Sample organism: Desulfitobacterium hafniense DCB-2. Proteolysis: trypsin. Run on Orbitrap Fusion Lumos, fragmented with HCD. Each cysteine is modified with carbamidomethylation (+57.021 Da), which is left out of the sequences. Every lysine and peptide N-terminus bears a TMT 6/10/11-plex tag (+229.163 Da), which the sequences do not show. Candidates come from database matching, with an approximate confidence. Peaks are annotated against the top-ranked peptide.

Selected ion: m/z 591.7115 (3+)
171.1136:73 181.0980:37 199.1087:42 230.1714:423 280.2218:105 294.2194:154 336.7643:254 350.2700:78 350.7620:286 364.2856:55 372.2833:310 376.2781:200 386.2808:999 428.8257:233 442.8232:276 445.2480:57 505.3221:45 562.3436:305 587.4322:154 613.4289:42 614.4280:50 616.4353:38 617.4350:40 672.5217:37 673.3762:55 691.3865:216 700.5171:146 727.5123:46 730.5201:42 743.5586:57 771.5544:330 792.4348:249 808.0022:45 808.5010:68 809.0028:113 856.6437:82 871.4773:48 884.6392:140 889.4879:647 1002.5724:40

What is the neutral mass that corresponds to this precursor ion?
By the relation M = (m/z − 1.00728) × 3, M is 1772.113 Da.

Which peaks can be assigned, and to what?
171.1136: int PT-CO, 181.0980: int PT-H2O, 199.1087: int PT, 230.1714: cleaved tag, 294.2194: b1^2, 350.7620: b2^2, 376.2781: y1, 386.2808: b3^2, 442.8232: b4^2, 445.2480: y6^2, 505.3221: y2, 562.3436: y3, 587.4322: b1, 672.5217: a2, 673.3762: y4-H2O, 691.3865: y4, 700.5171: b2, 743.5586: a3, 771.5544: b3, 792.4348: y5, 856.6437: a4, 871.4773: y6-H2O, 884.6392: b4, 889.4879: y6, 1002.5724: y7

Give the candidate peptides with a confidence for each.
KIAIPTEGEK
Estimated probability: 99%